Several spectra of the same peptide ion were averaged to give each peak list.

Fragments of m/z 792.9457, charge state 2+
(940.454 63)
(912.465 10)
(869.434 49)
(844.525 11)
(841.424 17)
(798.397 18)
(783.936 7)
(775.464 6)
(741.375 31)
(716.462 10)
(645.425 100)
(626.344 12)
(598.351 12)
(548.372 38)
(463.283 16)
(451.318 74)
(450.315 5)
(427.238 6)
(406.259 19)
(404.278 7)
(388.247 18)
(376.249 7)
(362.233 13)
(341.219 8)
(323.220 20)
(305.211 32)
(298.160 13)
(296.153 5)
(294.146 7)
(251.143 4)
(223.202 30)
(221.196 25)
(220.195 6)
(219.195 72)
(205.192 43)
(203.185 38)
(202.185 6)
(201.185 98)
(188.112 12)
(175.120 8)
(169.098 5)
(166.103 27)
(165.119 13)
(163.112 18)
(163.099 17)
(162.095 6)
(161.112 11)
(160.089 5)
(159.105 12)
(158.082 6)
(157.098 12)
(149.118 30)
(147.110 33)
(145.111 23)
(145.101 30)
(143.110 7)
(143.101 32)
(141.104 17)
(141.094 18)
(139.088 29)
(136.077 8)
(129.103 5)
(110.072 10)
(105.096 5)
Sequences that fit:
* [iTRAQ8plex]-TGYDGAAPPK[iTRAQ8plex] (confidence 0.99)
Molecular formula: C57[13C]14H113N17[15N]2O21; Theoretical neutral mass: 1583.8769 Da; Intensity explained: 32%; Protein match: UPF0098 protein YbhB (ybhB, P12994); Residues: 101-110; Protein's organism: Escherichia coli; Residues the ladder does not order: none
Labelled peaks:
136.077: imm Y
305.211: whole tag
406.259: b1
451.318: y1
463.283: b2
548.372: y2
598.351: a3
626.344: b3
645.425: y3
716.462: y4
741.375: b4
783.936: prec-H2O^2+
798.397: b5
844.525: y6
869.434: b6

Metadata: organism=Escherichia coli. The spectra were recorded with HCD fragmentation.